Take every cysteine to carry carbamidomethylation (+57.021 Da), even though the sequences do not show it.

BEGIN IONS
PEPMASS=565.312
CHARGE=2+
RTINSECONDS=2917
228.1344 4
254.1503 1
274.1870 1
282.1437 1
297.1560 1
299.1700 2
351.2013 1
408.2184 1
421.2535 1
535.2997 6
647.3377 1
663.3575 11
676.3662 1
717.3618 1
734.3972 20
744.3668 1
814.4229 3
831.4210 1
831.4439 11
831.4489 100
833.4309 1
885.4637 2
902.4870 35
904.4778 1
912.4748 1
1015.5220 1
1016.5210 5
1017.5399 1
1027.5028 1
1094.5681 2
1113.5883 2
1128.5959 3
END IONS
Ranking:
  LNAPAQNFVR | secure, 99%
Calculated mass: 1128.6040 Da
Explained intensity: 85%
Bond coverage: 8 of 9
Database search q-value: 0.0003
Order not fixed by the main ion series: V9-R10
Peak assignments: 831.4489 y7; 902.4870 y8; 734.3972 y6; 663.3575 y5; 535.2997 y4; 1016.5210 y9; 228.1344 b2; 814.4229 y7-NH3; 299.1700 b3; 885.4637 y8-NH3; 717.3618 y6-NH3; 274.1870 y2; 421.2535 y3; 297.1560 int(PAQ); 282.1437 b3-NH3

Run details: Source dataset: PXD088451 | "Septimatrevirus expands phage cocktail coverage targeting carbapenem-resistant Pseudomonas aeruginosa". Protease: trypsin. MS used: timsTOF HT.